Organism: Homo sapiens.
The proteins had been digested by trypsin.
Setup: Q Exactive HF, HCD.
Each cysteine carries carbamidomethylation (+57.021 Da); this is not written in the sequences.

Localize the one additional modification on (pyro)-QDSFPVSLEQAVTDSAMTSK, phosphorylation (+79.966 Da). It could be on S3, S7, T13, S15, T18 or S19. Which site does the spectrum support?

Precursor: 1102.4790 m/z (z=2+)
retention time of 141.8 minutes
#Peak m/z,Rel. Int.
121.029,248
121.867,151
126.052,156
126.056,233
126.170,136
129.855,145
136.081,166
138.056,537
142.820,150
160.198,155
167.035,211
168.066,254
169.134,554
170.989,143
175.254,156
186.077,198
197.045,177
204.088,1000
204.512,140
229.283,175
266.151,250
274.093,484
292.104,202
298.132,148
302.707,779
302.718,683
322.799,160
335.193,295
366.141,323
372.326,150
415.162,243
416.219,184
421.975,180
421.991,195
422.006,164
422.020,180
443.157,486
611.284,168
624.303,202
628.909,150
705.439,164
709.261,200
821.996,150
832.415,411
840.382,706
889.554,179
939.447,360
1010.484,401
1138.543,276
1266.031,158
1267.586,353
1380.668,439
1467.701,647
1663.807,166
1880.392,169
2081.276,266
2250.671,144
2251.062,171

The residue carrying it is S3: (pyro)-QDS(ph)FPVSLEQAVTDSAMTSK. The observation of y16 2+ at 832.415 and y14 at 1467.701 is consistent with S3 and inconsistent with S7. On the basis of y16 2+ at 832.415, y13 at 1380.668 and y14 at 1467.701, the site that fits is S3, not T13. Compatible with y16 2+ at 832.415, y13 at 1380.668 and y14 at 1467.701: S3. Not compatible: S15.

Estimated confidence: confident
Peak identities:
mz,ion
335.193,y3
624.303,y6
840.382,y8
939.447,y9
1010.484,y10
1138.543,y11
1267.586,y12
1380.668,y13
1467.701,y14
832.415,y16 2+
443.157,b4-H3PO4